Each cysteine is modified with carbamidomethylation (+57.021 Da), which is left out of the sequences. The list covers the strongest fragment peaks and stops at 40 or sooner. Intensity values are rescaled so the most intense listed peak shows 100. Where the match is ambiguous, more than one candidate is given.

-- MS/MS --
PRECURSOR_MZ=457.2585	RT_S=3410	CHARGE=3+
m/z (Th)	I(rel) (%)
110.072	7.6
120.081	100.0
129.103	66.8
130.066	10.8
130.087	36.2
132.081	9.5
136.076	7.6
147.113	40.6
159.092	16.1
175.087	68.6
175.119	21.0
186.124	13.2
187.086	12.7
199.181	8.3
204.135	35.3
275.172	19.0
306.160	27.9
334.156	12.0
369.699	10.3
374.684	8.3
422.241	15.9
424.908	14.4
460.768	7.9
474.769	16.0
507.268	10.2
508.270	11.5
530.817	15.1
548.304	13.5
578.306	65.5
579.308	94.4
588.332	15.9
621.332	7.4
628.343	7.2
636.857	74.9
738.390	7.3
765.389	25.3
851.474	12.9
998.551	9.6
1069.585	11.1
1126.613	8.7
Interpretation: PPDQQRLIFAGK (99%)
Matched intensity: 50% | Backbone bonds with an ion: 7 of 11 | Precursor neutral mass: 1368.754 Da
Fragment matches:
imm. F	120.081
y1-18	129.103
y1-17	130.087
y1	147.113
y2-18	186.124
y2	204.135
y3	275.172
y4	422.241
y11^3+	424.908
b8^2+	474.769
y9^2+	530.817
b9^2+	548.304
y10^2+	588.332
y11-17^2+	628.343
y11^2+	636.857
int. PDQQRL	738.390

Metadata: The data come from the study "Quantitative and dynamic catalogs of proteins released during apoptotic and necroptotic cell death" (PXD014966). The sample under study is from Homo sapiens. Experimental condition: treatment: vehicle (DMSO); time: 7 h; method: label-free. The protease here was trypsin. The technique used to fragment the peptides was HCD.